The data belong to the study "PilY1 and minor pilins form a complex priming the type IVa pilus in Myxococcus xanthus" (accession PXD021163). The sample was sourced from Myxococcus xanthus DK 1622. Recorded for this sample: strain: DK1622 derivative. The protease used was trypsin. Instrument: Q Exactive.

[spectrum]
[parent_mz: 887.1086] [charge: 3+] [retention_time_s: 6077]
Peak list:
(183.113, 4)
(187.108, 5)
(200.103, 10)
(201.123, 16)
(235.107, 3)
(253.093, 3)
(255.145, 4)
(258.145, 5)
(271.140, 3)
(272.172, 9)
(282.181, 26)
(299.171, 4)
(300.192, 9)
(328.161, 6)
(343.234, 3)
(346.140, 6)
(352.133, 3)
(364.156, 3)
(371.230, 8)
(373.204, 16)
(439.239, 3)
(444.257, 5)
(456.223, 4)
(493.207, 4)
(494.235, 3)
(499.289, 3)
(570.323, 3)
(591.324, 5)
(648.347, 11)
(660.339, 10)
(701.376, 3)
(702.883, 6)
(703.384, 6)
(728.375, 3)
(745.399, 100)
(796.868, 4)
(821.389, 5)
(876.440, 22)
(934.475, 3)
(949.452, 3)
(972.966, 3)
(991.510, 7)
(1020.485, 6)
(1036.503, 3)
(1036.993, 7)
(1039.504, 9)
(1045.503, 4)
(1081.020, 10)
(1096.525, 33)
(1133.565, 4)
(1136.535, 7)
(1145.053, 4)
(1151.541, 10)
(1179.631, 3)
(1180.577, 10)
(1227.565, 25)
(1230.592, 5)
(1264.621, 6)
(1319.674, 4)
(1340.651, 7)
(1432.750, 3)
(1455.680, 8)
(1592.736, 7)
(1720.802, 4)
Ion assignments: 272.172 (y2) | 444.257 (y4) | 591.324 (y5) | 648.347 (y6) | 745.399 (y7) | 373.204 (y7++) | 876.440 (y8) | 1039.504 (y9) | 1096.525 (y10) | 1227.565 (y11) | 1340.651 (y12) | 1455.680 (y13) | 1592.736 (y14) | 796.868 (y14++) | 1720.802 (y15) | 1045.503 (y18++) | 1081.020 (y19++) | 1145.053 (y20++) | 1180.577 (y21++) | 201.123 (b2) | 300.192 (b3) | 371.230 (b4) | 499.289 (b5) | 570.323 (b6) | 1319.674 (b12) | 660.339 (b12++) | 1432.750 (b13) | 255.145 (y2-NH3) | 728.375 (y7-NH3) | 972.966 (y17-NH3++) | 1036.503 (y18-H2O++) | 1036.993 (y18-NH3++) | 1136.535 (y20-NH3++) | 1264.621 (y23-H2O++) | 183.113 (b2-H2O) | 282.181 (b3-H2O) | 949.452 (b17-NH3++) | 343.234 (a4) | 187.108 (internal SV) | 200.103 (internal AQ) | 253.093 (internal HD) | 258.145 (internal SVA) | 271.140 (internal AQA) | 299.171 (internal VAQ) | 328.161 (internal QAQ) | 352.133 (internal MGY) | 456.223 (internal QAQQ) | 494.235 (internal LQHD)
Peptide candidates:
* LSVAQAQQLQHDIMGYMPGFATPR (very high)
Mods: none; Elemental formula: C117H183N33O34S2; Calculated mass: 2658.3047 Da; Precursor mass error: -0.3 ppm; Cleavages seen: 18 of 23; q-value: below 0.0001; Species: Myxococcus xanthus